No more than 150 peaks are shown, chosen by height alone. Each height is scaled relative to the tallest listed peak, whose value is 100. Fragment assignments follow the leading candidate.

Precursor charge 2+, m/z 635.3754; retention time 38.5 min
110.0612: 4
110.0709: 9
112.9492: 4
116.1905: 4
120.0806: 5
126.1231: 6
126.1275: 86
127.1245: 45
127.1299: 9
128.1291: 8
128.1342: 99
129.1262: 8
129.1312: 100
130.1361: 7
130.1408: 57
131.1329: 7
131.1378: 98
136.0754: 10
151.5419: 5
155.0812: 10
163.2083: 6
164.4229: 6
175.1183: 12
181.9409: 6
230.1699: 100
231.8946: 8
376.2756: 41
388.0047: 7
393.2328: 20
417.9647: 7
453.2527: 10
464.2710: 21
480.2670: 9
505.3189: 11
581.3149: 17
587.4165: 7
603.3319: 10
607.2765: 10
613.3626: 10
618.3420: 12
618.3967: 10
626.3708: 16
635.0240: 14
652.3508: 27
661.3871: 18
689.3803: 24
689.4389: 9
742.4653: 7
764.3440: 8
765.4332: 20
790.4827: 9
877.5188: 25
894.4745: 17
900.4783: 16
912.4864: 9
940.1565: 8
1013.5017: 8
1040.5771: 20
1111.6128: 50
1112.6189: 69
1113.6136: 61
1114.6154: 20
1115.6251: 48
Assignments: reporter ion at 126.1231 | reporter ion at 126.1275 | reporter ion at 127.1245 | reporter ion at 127.1299 | reporter ion at 128.1291 | reporter ion at 128.1342 | reporter ion at 129.1262 | reporter ion at 129.1312 | reporter ion at 130.1361 | reporter ion at 130.1408 | reporter ion at 131.1329 | reporter ion at 131.1378 | immonium Y at 136.0754 | tag ion at 230.1699 | y1+ at 376.2756 | b1+ at 393.2328 | b2+ at 480.2670 | y2+ at 505.3189 | b3+ at 581.3149 | y3+ at 618.3967 | prec-H2O++ at 626.3708 | b4+ at 652.3508 | y4+ at 689.4389 | b5+ at 765.4332 | y5+ at 790.4827 | y6+ at 877.5188 | b6+ at 894.4745
Peptide matches: {"[TMT6plex]-YSTALEK[TMT6plex]": "high, 99%"}
Modified residues: a TMT 6/10/11-plex tag on the N-terminus and a TMT 6/10/11-plex tag on K7
Molecular formula: C52[13C]8H98N10[15N]2O17
Calculated monoisotopic mass: 1268.7382 Da
Error: -1.5 ppm
Matched intensity: 61%
Bond coverage: 6 of 6
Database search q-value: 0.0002
Species: Felis catus
Precursor neutral mass: 1268.736 Da

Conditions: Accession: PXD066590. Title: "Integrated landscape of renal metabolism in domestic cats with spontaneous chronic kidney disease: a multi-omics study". The sample originates from Felis catus. Conditions of this sample: material: kidney medulla. Protease for the digest: trypsin. Instrument | Orbitrap Fusion Lumos.